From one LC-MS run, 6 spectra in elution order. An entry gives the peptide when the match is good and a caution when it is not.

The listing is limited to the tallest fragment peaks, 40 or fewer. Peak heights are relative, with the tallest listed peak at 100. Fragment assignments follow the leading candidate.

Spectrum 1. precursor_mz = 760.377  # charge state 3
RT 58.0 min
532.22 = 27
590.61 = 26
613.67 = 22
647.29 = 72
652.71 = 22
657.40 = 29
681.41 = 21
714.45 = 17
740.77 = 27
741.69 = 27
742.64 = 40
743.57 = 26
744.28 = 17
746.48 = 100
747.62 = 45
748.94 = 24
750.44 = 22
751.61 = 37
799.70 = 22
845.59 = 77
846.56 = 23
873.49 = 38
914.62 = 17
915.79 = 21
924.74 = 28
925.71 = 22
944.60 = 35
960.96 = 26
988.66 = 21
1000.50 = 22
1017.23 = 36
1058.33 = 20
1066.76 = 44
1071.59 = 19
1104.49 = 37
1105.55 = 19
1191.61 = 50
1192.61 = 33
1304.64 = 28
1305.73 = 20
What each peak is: 681.41 is y6 | 613.67 is b12^2 | 799.70 is b15^2 +DQ[+0.9840]E | 924.74 is b17^2 +SY | 1017.23 is b19^2 +AN | 1066.76 is b20^2 +V
Suggested sequence: GAHGIIVVYDVTDQ[+0.9840]ESYANVK
Reliability: less likely
Other possibilities: GAHGIIVVYDVTDQESYANVK selected as M+1 (less likely)
The 1 Da shift has two readings: isotope or deamidation.

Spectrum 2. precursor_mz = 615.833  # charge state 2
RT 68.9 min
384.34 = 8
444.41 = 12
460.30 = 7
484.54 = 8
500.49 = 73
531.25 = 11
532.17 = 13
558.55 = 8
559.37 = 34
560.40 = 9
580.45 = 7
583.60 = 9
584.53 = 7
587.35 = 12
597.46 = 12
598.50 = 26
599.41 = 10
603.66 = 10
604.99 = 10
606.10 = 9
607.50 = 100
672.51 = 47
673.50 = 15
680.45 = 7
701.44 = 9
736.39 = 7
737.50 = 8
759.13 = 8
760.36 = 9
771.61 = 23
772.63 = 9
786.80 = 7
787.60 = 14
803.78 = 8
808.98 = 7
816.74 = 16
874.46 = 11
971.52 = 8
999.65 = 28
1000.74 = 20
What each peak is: 444.41 is y4 | 672.51 is y6 +LD | 771.61 is y7 +V | 999.65 is y9 +PM | 500.49 is y9^2 | 460.30 is b4 | 971.52 is b9 | 559.37 is y5 or b5 | 673.50 is y6 isotope | 772.63 is y7 isotope | 1000.74 is y9 isotope
Suggested sequence: C[+71.0371]GPMVLDALIK
Reliability: more likely than not

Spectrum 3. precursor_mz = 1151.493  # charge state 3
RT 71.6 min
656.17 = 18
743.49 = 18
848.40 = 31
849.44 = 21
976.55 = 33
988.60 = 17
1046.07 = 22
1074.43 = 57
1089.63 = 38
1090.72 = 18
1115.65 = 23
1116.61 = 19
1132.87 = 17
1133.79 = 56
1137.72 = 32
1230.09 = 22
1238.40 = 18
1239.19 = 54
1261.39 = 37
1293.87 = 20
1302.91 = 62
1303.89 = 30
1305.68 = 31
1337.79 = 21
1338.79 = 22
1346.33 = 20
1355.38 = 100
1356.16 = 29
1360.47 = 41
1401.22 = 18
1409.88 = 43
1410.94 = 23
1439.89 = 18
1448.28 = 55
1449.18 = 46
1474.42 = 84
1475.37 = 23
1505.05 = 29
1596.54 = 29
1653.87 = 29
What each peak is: 848.40 is y7 | 976.55 is y8 +Q | 1089.63 is y9 +L | 988.60 is y17^2 | 1046.07 is y18^2 +D | 1074.43 is y19^2 +G | 1261.39 is y22^2 +DMQ | 1355.38 is y24^2 +TS | 1505.05 is y26^2 +LW | 743.49 is b6 | 1305.68 is b11 | 1239.19 is b22^2 | 1302.91 is b23^2 +Q | 1360.47 is b24^2 +D | 1596.54 is b28^2 | 1653.87 is b29^2 +N | 1439.89 is y25-18^2 | 1230.09 is b22-18^2 | 1401.22 is b25-18^2 | 849.44 is y7 isotope | 1090.72 is y9 isotope
Suggested sequence: DNLTLWTSDMQGDGEEQN[+0.9840]KEALQDVEDENQ
Reliability: more likely than not
Other possibilities: DNLTLWTSDMQGDGEEQ[+0.9840]NKEALQDVEDENQ (less likely)
The site of the modification is ambiguous.
Taxon: Mus musculus

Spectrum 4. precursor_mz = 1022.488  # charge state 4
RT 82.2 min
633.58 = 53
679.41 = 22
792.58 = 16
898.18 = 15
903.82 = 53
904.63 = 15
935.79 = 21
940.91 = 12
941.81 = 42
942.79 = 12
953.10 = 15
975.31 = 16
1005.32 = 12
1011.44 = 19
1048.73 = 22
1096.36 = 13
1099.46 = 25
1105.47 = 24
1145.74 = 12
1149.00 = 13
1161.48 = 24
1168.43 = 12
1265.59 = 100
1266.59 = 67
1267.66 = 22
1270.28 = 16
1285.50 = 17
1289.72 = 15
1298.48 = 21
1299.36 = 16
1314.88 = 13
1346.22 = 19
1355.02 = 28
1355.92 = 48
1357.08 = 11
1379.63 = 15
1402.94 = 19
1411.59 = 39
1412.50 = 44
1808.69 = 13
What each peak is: 679.41 is y6 | 792.58 is y7 +I | 1168.43 is y10 +DNF | 1265.59 is y11 +P | 633.58 is y11^2 | 935.79 is b9 | 975.31 is b18^2 | 1105.47 is b20^2 +FL | 1149.00 is b21^2 +S | 1411.59 is b26^2 | 1096.36 is b20-18^2 | 1289.72 is b24-18^2 | 1346.22 is b25-18^2 | 1402.94 is b26-18^2 | 1048.73 is b10 or b19^2 | 1266.59 is y11 isotope
Suggested sequence: AYSGSQIDILIDQGKDDEFLSN[+0.9840]GQLLPDNFIAAC[+57.0215]TEK
Reliability: less likely
Other possibilities: AYSGSQIDILIDQ[+0.9840]GKDDEFLSNGQLLPDNFIAAC[+57.0215]TEK (less likely)
The site of the modification is ambiguous.

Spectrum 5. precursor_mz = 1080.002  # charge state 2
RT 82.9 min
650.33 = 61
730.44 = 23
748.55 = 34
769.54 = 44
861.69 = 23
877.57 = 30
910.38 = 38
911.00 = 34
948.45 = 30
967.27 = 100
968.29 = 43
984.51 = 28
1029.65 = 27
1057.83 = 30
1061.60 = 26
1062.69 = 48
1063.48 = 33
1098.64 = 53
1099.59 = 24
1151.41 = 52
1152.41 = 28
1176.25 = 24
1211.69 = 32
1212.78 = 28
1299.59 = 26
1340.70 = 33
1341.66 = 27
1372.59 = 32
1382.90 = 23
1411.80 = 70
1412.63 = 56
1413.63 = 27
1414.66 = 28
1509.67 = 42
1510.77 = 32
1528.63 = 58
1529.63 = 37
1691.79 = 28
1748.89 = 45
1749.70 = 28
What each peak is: no ion series assigned
Suggested sequence: none found

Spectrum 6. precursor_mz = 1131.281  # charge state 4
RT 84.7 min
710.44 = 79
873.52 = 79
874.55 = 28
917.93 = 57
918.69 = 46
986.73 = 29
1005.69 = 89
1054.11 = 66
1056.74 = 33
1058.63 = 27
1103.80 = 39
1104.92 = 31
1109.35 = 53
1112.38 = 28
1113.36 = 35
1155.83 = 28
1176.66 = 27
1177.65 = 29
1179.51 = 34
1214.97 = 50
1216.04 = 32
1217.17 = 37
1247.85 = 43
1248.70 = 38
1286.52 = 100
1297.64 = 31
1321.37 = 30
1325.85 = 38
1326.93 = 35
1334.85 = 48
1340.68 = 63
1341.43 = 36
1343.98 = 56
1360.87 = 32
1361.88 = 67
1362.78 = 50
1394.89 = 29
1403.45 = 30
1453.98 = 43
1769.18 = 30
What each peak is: 710.44 is y5 | 873.52 is y6 +Y | 986.73 is y7 +L | 1005.69 is y16^2 | 1321.37 is b24^2 | 874.55 is y6 isotope
Suggested sequence: VSDTVVEPYNATLSVHQLVENTDETYSIDN[+0.9840]EALYDIC[+57.0215]FR selected as M+1
Reliability: about even
Other possibilities: VSDTVVEPYNATLSVHQ[+0.9840]LVENTDETYSIDNEALYDIC[+57.0215]FR selected as M+1 (less likely); VSDTVVEPYN[+0.9840]ATLSVHQLVENTDETYSIDN[+0.9840]EALYDIC[+57.0215]FR (less likely); VSDTVVEPYNATLSVHQLVEN[+0.9840]TDETYSIDN[+0.9840]EALYDIC[+57.0215]FR (less likely)

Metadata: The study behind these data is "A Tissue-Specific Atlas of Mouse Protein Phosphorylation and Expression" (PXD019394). Source organism: Mus musculus. Conditions of this sample: run type: fraction series; material: brain; extract: whole proteome, in-gel tryptic digest; fraction: 10. Enzyme: trypsin. Spectra were acquired by CID fragmentation; the instrument was LTQ Orbitrap. Fragment tolerance: 0.5 m/z.